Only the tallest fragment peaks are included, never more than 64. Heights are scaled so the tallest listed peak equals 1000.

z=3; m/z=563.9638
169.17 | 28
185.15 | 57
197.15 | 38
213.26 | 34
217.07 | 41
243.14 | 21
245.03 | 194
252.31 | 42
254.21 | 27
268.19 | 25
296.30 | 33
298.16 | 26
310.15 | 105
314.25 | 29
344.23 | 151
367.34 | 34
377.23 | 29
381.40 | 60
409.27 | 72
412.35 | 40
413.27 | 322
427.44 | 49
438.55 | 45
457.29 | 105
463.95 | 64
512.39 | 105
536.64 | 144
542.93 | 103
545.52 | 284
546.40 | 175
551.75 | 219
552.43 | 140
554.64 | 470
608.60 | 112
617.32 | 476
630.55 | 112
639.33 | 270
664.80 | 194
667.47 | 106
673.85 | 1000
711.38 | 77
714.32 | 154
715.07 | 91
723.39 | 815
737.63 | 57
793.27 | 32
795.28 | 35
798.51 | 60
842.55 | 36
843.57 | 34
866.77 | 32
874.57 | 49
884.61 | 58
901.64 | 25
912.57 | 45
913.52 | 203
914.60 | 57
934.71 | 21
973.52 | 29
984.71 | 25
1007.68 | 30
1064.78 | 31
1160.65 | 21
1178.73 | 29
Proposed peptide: DEVIIK[+8.0142]DADGNVVER[+10.0083] (0.99)
Mods: a heavy SILAC label on K6 and a heavy SILAC label on R15
Molecular formula: C58[13C]12H118N14[15N]6O27
Theoretical neutral mass: 1688.8700 Da
Explained intensity: 55%
Bonds covered: 9 of 14
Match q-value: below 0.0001
Precursor neutral mass: 1688.870 Da
Order taken from the database: D1-E2, I5-A8, G10-N11
Explained peaks: y(1) (185.15); a(2) (217.07); b(2) (245.03); y(2)-H2O (296.30); y(2) (314.25); b(3) (344.23); y(3) (413.27); b(4) (457.29); y(4) (512.39); y(10)-H2O++ (551.75); y(11)-H2O++ (608.60); y(11)++ (617.32); b(12)-H2O++ (630.55); b(12)++ (639.33); y(12)++ (673.85); y(13)++ (723.39); y(7) (798.51); b(8)-H2O (874.57); b(9) (1007.68); b(11)-H2O (1160.65); b(11) (1178.73)

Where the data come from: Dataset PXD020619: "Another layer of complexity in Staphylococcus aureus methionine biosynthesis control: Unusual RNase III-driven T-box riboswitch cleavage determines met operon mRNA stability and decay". The sample material stems from Staphylococcus aureus subsp. aureus str. Newman. Protein cleavage by trypsin. Fragment masses are of low resolution, good to about 0.5 m/z.